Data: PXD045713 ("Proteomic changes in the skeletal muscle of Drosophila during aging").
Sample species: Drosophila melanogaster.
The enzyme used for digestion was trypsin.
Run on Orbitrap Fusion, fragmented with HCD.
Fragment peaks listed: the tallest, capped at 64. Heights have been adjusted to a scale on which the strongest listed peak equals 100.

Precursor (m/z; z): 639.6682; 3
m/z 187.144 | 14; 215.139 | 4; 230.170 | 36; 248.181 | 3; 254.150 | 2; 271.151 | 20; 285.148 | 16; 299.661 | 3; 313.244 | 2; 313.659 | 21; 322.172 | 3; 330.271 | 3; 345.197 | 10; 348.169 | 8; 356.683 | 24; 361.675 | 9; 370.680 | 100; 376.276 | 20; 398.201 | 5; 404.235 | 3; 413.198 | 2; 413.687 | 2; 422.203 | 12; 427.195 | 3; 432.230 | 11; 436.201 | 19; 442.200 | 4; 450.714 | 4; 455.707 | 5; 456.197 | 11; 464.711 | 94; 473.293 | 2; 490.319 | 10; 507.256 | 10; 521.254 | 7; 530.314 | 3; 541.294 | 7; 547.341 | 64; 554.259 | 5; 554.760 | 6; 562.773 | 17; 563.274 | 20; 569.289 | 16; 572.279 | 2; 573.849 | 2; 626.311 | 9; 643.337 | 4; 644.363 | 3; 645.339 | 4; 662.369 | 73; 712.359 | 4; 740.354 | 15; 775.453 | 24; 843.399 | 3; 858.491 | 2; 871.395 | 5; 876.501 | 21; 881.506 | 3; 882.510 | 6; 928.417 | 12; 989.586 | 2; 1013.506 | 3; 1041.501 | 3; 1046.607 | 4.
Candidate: (+229.16)-DSHGNMGLTIDGNK(+229.16) [99%]
Monoisotopic mass: 1915.9828 Da
Precursor mass error: +0.0 ppm
Intensity explained: 84%
Cleavages seen: 13 of 13
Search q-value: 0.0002
Source protein: Regulator of chromosome condensation (Rcc1, P25171)
Protein's organism: Drosophila melanogaster
Order not shown by the fragments: none
Peak annotations:
m/z 187.144 | 14 (int(LT-CO)); 215.139 | 4 (int(LT)); 230.170 | 36 (whole tag); 248.181 | 3 (unassigned); 254.150 | 2 (unassigned); 271.151 | 20 (unassigned); 285.148 | 16 (b3 2+); 299.661 | 3 (unassigned); 313.244 | 2 (unassigned); 313.659 | 21 (b4 2+); 322.172 | 3 (unassigned); 330.271 | 3 (unassigned); 345.197 | 10 (b1); 348.169 | 8 (unassigned); 356.683 | 24 (unassigned); 361.675 | 9 (b5-H2O 2+); 370.680 | 100 (b5 2+); 376.276 | 20 (y1); 398.201 | 5 (unassigned); 404.235 | 3 (a2); 413.198 | 2 (unassigned); 413.687 | 2 (unassigned); 422.203 | 12 (unassigned); 427.195 | 3 (b6-H2O 2+); 432.230 | 11 (b2); 436.201 | 19 (b6 2+); 442.200 | 4 (unassigned); 450.714 | 4 (unassigned); 455.707 | 5 (b7-H2O 2+); 456.197 | 11 (b7-NH3 2+); 464.711 | 94 (b7 2+); 473.293 | 2 (y2-NH3); 490.319 | 10 (y2); 507.256 | 10 (unassigned); 521.254 | 7 (b8 2+); 530.314 | 3 (y3-NH3); 541.294 | 7 (a3); 547.341 | 64 (y3); 554.259 | 5 (unassigned); 554.760 | 6 (unassigned); 562.773 | 17 (b9-H2O 2+); 563.274 | 20 (b9-H2O 2+ isotope); 569.289 | 16 (b3); 572.279 | 2 (unassigned); 573.849 | 2 (unassigned); 626.311 | 9 (b4); 643.337 | 4 (unassigned); 644.363 | 3 (y4-H2O); 645.339 | 4 (y4-NH3); 662.369 | 73 (y4); 712.359 | 4 (a5); 740.354 | 15 (b5); 775.453 | 24 (y5); 843.399 | 3 (a6); 858.491 | 2 (y6-H2O); 871.395 | 5 (b6); 876.501 | 21 (y6); 881.506 | 3 (unassigned); 882.510 | 6 (unassigned); 928.417 | 12 (b7); 989.586 | 2 (y7); 1013.506 | 3 (a8); 1041.501 | 3 (b8); 1046.607 | 4 (y8).